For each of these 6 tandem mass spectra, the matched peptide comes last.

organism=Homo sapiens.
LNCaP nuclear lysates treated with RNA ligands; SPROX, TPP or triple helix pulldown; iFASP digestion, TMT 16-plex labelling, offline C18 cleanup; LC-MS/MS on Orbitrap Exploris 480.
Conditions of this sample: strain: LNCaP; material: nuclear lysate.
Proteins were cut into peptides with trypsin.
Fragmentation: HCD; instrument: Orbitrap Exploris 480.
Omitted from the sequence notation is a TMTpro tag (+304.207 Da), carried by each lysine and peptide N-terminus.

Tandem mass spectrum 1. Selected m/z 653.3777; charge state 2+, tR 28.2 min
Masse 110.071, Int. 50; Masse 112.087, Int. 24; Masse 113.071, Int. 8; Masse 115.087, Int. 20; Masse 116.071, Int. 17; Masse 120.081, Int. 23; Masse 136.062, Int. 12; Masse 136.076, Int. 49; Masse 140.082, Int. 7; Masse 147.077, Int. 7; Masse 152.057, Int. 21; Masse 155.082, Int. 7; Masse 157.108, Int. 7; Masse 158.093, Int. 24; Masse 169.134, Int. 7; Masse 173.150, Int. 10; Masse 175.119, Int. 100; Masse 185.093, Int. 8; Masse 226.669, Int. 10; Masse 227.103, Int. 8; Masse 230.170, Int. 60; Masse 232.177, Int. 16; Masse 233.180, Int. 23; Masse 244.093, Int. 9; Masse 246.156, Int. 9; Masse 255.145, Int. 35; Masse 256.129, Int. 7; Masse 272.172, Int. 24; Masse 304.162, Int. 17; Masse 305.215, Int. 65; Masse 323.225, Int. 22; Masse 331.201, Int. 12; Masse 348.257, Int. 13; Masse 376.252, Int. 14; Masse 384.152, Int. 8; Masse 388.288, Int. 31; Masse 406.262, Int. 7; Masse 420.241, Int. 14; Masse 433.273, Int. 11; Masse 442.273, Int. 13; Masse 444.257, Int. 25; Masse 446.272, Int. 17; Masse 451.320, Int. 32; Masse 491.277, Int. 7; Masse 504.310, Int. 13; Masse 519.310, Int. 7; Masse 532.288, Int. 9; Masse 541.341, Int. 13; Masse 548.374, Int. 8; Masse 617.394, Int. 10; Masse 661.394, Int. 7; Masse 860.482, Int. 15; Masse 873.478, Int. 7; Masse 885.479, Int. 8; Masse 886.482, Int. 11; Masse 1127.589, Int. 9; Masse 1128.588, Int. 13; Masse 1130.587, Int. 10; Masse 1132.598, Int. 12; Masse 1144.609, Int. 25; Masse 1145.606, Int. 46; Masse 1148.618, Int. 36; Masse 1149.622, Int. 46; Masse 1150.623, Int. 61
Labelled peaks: 175.119 (y(1)); 246.156 (y(2)); 446.272 (y(4)); 873.478 (y(8)); 433.273 (b(1)); 504.310 (b(2)); 617.394 (b(3)); 860.482 (b(5)); 157.108 (y(1)-H2O); 158.093 (y(1)-NH3); 112.087 (imm R-NH3); 305.215 (intact tag)
Call: QALNEISAR (prob. 99%)
Modified residues: only the fixed ones | Taxon: Homo sapiens

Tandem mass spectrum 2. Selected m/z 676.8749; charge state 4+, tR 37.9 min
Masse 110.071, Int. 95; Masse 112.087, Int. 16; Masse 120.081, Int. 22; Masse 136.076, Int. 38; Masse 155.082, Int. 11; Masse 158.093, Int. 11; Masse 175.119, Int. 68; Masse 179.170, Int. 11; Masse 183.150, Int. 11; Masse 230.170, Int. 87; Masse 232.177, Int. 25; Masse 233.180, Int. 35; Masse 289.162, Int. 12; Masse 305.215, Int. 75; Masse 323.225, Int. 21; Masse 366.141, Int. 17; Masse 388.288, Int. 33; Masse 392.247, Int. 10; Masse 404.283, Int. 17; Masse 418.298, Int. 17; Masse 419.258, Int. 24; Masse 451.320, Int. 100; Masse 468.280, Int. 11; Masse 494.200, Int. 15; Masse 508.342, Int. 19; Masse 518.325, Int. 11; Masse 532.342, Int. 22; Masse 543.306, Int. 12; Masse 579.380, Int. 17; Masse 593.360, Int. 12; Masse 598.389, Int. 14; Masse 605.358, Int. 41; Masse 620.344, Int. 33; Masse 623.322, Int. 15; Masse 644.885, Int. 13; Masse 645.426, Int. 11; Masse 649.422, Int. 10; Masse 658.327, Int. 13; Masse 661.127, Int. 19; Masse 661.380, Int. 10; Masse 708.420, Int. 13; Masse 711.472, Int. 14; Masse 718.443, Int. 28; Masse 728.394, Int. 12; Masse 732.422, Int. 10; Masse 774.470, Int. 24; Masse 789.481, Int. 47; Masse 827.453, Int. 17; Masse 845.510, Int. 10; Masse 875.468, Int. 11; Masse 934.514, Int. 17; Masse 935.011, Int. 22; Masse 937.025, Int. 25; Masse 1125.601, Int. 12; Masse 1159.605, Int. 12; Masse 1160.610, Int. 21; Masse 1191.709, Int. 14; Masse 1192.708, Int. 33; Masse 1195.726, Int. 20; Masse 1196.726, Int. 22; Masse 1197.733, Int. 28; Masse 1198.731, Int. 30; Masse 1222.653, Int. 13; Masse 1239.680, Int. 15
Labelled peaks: 451.320 (y(1)); 598.389 (y(2)); 711.472 (y(3)); 468.280 (b(1)); 593.360 (b(5)++); 875.468 (b(10)++); 112.087 (imm R-NH3); 120.081 (imm F); 136.076 (imm Y); 305.215 (intact tag)
Call: YKAVDSSSM(+15.99)REDLFK (prob. 90%)
Modified residues: oxidation on M9 | Taxon: Homo sapiens

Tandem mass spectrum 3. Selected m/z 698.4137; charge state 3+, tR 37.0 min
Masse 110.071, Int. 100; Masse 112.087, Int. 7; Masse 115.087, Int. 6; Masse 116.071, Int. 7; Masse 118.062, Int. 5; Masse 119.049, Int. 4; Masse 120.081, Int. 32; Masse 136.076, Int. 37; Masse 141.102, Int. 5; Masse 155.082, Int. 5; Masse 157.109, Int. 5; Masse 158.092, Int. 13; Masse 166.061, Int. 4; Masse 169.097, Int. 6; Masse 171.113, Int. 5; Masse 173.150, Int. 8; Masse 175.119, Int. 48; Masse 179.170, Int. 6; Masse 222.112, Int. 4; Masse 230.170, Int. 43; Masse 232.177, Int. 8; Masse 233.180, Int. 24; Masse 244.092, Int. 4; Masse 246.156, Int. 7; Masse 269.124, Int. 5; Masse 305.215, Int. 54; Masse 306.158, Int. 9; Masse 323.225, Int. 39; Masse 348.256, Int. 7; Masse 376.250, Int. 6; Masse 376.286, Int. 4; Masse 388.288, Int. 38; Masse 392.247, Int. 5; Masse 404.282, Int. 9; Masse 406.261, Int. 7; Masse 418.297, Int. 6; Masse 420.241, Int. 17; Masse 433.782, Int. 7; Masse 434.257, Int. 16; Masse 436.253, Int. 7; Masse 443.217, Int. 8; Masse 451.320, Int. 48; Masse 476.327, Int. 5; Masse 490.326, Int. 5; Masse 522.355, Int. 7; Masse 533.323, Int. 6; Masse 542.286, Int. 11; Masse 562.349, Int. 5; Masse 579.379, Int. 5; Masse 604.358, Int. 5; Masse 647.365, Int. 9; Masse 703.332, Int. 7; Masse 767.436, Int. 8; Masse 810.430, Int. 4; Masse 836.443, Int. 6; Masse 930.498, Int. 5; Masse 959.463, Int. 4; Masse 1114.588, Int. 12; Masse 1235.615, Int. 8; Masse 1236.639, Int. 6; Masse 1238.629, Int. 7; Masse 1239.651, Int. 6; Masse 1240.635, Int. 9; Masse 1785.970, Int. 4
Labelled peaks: 451.320 (y(1)); 579.379 (y(2)); 767.436 (y(4)); 930.498 (y(5)); 1114.588 (y(7)); 434.257 (b(1)); 433.782 (b(2)++); 490.326 (b(3)++); 562.349 (y(2)-NH3); 406.261 (a(1)); 136.076 (imm Y); 305.215 (intact tag)
Call: EKLPSYGMQK (prob. 99%)
Modified residues: only the fixed ones | Taxon: Homo sapiens

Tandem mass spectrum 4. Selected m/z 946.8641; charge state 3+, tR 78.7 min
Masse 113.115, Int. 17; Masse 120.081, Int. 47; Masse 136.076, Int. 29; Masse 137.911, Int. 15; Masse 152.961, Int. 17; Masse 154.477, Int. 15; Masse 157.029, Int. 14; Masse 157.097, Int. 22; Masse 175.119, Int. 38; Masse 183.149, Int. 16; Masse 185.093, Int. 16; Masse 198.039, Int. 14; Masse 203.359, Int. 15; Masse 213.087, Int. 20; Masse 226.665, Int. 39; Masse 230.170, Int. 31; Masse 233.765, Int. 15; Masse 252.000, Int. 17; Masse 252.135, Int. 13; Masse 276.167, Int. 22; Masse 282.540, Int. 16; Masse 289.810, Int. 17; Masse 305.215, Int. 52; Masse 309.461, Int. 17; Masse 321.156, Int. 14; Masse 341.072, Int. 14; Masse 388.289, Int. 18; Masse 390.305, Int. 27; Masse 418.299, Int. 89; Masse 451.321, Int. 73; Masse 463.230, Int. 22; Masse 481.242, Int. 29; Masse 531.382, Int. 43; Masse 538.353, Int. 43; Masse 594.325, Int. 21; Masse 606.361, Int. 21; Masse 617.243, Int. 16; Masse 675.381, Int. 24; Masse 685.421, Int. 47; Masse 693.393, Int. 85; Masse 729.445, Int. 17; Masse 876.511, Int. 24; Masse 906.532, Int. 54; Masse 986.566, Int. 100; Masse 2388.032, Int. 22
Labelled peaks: 451.321 (y(1)); 538.353 (y(2)); 685.421 (y(3)); 418.299 (b(1)); 606.361 (b(3)); 693.393 (b(4)); 986.566 (b(7)); 675.381 (b(4)-H2O); 390.305 (a(1)); 157.097 (SP-CO internal); 185.093 (SP internal); 252.135 (PGP internal); 481.242 (PGPSAA internal); 120.081 (imm F); 305.215 (intact tag)
Call: LMGSPPVPGPSAALTTMQLFSK (prob. 90%)
Modified residues: only the fixed ones | Taxon: Homo sapiens

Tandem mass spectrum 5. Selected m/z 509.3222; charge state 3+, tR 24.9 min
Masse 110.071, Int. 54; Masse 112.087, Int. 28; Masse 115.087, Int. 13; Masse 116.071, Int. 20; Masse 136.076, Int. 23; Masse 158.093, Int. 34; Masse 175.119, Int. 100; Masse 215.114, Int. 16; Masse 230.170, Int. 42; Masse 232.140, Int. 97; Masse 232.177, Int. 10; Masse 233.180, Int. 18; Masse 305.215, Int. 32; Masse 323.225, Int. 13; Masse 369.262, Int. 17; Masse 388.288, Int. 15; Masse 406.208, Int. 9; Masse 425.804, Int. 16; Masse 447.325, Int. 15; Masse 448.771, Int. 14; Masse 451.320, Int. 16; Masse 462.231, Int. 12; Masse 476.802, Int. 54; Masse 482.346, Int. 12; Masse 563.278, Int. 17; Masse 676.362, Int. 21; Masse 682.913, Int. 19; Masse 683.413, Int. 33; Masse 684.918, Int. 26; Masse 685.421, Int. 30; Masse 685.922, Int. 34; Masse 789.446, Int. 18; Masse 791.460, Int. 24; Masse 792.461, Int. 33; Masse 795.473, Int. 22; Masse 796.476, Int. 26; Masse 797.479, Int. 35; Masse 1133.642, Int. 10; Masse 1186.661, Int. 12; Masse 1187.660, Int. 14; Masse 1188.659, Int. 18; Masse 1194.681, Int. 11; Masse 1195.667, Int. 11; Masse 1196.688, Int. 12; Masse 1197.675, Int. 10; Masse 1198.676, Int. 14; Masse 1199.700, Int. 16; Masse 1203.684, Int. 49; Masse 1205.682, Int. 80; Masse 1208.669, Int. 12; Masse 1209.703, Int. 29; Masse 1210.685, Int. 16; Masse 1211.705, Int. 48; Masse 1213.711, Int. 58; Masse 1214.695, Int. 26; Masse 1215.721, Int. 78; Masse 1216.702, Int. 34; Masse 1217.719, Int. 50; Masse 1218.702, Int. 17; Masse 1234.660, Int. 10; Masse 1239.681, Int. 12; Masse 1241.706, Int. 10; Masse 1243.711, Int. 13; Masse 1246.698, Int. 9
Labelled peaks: 175.119 (y(1)); 232.140 (y(2)); 462.231 (y(4)); 563.278 (y(5)); 676.362 (y(6)); 789.446 (y(7)); 369.262 (b(1)++); 425.804 (b(2)++); 482.346 (b(3)++); 158.093 (y(1)-NH3); 215.114 (y(2)-NH3); 112.087 (imm R-NH3); 305.215 (intact tag)
Call: KILTTEGR (prob. 99%)
Modified residues: only the fixed ones | Taxon: Homo sapiens

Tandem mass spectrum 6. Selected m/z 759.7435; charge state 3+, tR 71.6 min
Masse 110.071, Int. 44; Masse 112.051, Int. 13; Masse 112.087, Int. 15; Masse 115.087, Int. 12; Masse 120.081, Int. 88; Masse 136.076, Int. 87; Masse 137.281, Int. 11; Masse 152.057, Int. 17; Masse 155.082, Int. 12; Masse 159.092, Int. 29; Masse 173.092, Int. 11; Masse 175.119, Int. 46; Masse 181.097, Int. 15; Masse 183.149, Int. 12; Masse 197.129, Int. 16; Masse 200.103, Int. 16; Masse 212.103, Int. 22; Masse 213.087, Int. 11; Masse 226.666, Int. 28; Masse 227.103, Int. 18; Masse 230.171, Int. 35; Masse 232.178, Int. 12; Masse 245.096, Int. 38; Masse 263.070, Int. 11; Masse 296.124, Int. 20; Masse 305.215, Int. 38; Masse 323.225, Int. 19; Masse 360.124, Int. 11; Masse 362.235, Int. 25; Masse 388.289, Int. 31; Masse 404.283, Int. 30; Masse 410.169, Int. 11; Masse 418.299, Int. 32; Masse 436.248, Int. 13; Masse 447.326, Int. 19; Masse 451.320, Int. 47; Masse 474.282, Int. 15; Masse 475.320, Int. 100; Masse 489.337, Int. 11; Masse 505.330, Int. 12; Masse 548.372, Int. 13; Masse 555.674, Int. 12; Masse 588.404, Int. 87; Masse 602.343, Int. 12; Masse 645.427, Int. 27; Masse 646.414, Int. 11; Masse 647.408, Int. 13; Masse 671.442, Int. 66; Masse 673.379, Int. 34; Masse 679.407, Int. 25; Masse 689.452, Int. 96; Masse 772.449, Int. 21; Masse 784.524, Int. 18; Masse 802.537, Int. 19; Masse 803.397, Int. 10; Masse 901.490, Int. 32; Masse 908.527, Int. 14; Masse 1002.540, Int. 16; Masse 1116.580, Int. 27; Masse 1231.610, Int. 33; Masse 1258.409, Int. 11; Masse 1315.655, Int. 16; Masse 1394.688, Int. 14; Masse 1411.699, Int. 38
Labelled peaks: 175.119 (y(1)); 474.282 (y(3)); 602.343 (y(4)); 673.379 (y(5)); 772.449 (y(6)); 901.490 (y(7)); 1002.540 (y(8)); 1116.580 (y(9)); 1231.610 (y(10)); 362.235 (b(1)); 475.320 (b(2)); 588.404 (b(3)); 689.452 (b(4)); 802.537 (b(5)); 1411.699 (y(12)-CH4SO); 671.442 (b(4)-H2O); 784.524 (b(5)-H2O); 447.326 (a(2)); 200.103 (AQ internal); 245.096 (PM(+15.99) internal); 263.070 (M(+15.99)D internal); 360.124 (PM(+15.99)D internal); 112.087 (imm R-NH3); 159.092 (imm W); 305.215 (intact tag)
Call: GLLTIPM(+15.99)DNTEVAQWLR (prob. 99%)
Modified residues: oxidation on M7 | Taxon: Homo sapiens